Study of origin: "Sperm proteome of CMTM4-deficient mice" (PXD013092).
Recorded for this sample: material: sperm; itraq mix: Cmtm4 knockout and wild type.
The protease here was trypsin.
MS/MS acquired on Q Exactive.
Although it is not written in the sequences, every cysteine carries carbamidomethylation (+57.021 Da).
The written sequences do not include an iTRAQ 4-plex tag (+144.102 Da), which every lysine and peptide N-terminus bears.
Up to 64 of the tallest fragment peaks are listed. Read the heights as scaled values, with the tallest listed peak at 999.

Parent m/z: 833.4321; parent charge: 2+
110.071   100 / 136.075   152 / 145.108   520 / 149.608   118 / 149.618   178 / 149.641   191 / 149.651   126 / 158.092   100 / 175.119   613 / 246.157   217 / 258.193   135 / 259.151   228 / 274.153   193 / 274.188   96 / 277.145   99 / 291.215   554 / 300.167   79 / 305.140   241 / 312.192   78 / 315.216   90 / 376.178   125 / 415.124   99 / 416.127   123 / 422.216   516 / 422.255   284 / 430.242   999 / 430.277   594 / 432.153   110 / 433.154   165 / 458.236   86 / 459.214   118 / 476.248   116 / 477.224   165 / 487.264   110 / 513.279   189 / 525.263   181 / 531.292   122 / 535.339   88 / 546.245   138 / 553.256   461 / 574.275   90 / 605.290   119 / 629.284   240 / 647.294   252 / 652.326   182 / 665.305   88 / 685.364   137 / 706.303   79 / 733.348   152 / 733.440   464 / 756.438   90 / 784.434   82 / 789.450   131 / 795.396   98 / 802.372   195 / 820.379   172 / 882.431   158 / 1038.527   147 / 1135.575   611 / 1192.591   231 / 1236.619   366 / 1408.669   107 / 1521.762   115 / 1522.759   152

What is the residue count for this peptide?
It has 15 residues.

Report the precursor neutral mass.
1664.850 Da = 2 × (m/z − 1.00728).

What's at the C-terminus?
Arginine [R].

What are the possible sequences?
1. LGDTPGVSYSDIAAR - 0.99

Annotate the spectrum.
430.242 is b3, 175.119 is y1, 1135.575 is y11, 430.277 is y4, 145.108 is tag ion, 1236.619 is y12, 246.157 is y2, 513.279 is b4-H2O, 882.431 is y8, 136.075 is imm. Y, 1038.527 is y10, 685.364 is b6, 258.193 is b1, 531.292 is b4, 1408.669 is y14, 158.092 is y1-NH3, 795.396 is y7, 756.438 is a7, 315.216 is b2, 784.434 is b7, 300.167 is y3-NH3

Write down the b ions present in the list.
b1, b2, b3, b4, b6 and b7.